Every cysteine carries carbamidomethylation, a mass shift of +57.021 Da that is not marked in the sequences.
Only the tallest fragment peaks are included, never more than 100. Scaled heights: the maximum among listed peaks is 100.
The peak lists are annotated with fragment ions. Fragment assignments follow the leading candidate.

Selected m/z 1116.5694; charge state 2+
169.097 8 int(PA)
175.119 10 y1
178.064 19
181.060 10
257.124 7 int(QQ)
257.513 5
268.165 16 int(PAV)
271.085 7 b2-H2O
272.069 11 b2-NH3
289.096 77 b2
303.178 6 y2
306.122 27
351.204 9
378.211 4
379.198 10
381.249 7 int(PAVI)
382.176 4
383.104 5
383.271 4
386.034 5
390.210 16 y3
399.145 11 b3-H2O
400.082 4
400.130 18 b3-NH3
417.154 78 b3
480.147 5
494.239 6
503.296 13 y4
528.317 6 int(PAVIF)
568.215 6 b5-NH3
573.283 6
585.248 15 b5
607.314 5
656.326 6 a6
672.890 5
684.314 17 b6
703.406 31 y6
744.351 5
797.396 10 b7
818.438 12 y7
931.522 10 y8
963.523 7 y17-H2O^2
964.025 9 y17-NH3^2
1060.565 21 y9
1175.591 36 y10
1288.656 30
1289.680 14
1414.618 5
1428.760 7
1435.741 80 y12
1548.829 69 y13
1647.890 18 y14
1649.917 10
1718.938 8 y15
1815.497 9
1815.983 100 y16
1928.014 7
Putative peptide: CQQPAVIFIDEIDSLLSQR
Assignment confidence: confident, 99%
Chemical formula: C97H158N26O32S; Monoisotopic mass: 2231.1256 Da; Share of listed intensity explained: 77%; Protein match: Fidgetin-like protein 1 (FIGNL1, Q6PIW4); Residues: 491-509; Precursor neutral mass: 2231.124 Da; Residues whose order the peaks leave open: C1-Q2, F8-I9, S14-L15

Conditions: organism=Homo sapiens. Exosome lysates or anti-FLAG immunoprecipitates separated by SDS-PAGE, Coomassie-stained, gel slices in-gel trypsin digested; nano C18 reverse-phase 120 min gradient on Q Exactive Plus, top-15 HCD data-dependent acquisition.